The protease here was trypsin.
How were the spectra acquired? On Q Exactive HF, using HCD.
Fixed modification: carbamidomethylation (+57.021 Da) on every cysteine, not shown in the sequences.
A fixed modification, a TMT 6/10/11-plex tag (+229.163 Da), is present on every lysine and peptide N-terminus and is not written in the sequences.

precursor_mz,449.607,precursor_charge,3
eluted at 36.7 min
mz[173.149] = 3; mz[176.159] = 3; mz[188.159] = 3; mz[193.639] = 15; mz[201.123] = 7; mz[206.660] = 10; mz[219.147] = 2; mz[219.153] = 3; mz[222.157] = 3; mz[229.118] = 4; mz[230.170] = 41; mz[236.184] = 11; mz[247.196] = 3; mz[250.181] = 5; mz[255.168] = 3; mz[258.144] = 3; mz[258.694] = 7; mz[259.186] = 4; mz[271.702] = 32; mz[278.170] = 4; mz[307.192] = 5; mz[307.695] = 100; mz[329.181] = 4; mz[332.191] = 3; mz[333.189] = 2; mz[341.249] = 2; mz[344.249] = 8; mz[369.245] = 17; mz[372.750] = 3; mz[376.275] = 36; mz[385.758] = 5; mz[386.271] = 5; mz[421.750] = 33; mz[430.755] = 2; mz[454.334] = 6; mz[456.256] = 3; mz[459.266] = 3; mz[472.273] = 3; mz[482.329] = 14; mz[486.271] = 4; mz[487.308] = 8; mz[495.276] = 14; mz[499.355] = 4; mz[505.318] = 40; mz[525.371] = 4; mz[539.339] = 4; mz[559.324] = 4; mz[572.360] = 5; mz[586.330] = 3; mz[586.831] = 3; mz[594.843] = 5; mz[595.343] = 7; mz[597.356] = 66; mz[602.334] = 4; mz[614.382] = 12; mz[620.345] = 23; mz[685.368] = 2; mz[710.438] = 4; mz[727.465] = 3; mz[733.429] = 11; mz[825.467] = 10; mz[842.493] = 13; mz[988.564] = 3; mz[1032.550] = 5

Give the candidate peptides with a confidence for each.
RLDIDEK
Confidence in the match: 99%

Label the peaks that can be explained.
193.639 = b1++ | 201.123 = internal-LD-CO | 229.118 = internal-LD | 230.170 = tag ion | 250.181 = b2++ | 307.695 = b3++ | 376.275 = y1 | 386.271 = b1 | 421.750 = b5++ | 482.329 = b2-NH3 | 486.271 = b6++ | 487.308 = y2-H2O | 499.355 = b2 | 505.318 = y2 | 597.356 = b3-NH3 | 602.334 = y3-H2O | 614.382 = b3 | 620.345 = y3 | 710.438 = b4-NH3 | 727.465 = b4 | 733.429 = y4 | 825.467 = b5-NH3 | 842.493 = b5